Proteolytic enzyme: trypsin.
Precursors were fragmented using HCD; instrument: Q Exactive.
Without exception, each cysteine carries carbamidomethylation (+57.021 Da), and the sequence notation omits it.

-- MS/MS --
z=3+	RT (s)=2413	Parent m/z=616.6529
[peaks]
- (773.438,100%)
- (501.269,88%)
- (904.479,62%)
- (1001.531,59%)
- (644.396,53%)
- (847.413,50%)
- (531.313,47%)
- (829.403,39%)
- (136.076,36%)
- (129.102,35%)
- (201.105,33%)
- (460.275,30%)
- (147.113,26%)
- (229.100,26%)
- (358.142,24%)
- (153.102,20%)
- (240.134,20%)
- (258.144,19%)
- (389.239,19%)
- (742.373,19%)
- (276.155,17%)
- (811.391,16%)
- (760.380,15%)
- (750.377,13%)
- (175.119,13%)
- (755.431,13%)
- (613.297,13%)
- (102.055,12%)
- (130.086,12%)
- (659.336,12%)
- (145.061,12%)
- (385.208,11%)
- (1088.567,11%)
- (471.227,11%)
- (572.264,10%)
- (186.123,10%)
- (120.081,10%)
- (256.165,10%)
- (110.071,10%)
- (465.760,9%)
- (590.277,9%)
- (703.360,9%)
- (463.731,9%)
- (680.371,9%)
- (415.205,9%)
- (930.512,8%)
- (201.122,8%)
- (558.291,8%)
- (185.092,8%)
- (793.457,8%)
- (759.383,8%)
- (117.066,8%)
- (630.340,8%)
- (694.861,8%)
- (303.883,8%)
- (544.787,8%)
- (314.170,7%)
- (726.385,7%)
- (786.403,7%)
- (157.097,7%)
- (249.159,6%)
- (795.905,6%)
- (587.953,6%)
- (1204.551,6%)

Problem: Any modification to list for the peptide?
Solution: None.

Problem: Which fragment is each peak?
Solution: 147.11 [y1] | 276.16 [y2] | 389.24 [y3] | 460.28 [y4] | 531.31 [y5] | 644.40 [y6] | 773.44 [y7] | 904.48 [y8] | 1001.53 [y9] | 501.27 [y9++] | 1088.57 [y10] | 544.79 [y10++] | 795.91 [y15++] | 145.06 [b2] | 258.14 [b3] | 558.29 [b6] | 659.34 [b7] | 760.38 [b8] | 847.41 [b9] | 1204.55 [b12] | 129.10 [y1-H2O] | 130.09 [y1-NH3] | 755.43 [y7-H2O] | 240.13 [b3-H2O] | 742.37 [b8-H2O] | 829.40 [b9-H2O] | 415.21 [b9-H2O++] | 463.73 [b10-H2O++] | 117.07 [a2] | 157.10 [internal-SP-CO] | 185.09 [internal-SP] | 186.12 [internal-GK] | 201.11 [internal-PM-CO] | 201.12 [internal-SL] | 229.10 [internal-PM] | 256.17 [internal-LAA] | 314.17 [internal-ELA] | 358.14 [internal-PME] | 385.21 [internal-ELAA] | 471.23 [internal-PMEL] | 613.30 [internal-PMELAA] | 102.06 [E immonium]

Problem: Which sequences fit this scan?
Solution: GSLGKDTTSPMELAALEK
ID confidence: 99%

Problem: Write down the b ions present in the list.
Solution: b2, b3, b6, b7, b8, b9 and b12.